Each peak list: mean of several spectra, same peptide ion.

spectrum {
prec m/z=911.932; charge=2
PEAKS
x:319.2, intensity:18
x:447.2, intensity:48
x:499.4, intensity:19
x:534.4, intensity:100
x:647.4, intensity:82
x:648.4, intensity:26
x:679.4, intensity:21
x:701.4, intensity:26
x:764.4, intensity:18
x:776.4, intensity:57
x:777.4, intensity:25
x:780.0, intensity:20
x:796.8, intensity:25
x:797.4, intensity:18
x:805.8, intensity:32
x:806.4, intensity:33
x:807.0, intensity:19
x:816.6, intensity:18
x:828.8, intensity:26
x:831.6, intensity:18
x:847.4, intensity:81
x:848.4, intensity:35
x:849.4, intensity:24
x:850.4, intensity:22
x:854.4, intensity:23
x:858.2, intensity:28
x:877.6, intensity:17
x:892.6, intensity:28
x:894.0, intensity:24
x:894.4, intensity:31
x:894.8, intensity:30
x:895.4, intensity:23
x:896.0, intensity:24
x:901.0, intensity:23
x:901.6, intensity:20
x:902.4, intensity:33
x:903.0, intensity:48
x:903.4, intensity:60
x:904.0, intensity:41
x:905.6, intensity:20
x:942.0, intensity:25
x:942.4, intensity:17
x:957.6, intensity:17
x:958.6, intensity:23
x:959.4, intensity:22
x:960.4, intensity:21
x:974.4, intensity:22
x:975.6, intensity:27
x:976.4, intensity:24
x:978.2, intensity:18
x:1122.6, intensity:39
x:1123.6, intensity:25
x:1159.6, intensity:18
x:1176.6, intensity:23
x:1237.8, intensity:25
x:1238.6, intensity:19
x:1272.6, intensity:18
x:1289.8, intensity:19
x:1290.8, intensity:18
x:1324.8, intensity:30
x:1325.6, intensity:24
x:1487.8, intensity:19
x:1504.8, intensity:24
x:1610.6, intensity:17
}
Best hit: VIGNDSDFQAELSGAGSR
Confidence: near certain, 99%
Modifications: none; Calculated monoisotopic mass: 1821.8493 Da; Matched intensity: 50%; Bonds covered: 11 of 17; Residues whose order the peaks leave open: V1-I2, G3-D5, G14-A15, G16-R18
Annotated peaks: 319.2 y3+; 447.2 y5+; 534.4 y6+; 647.4 y7+; 776.4 y8+; 847.4 y9+; 975.6 y10+; 1122.6 y11+; 1237.8 y12+; 1324.8 y13+; 1610.6 y16+; 805.8 y16++; 499.4 b5+; 701.4 b7+; 1176.6 b11+; 1289.8 b12+; 1504.8 b15+; 957.6 y10-H2O+; 1159.6 b11-NH3+; 1272.6 b12-NH3+; 1487.8 b15-NH3+; 958.6 b9-H2O+ or y10-NH3+; 903.4 precursor-H2O++; 648.4 y7+ iso1; 777.4 y8+ iso1; 1123.6 y11+ iso1; 1290.8 b12+ iso1

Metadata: The biological source of the sample is Danio rerio. Fragmentation type: CID. Fragment m/z values are accurate only to about 0.5.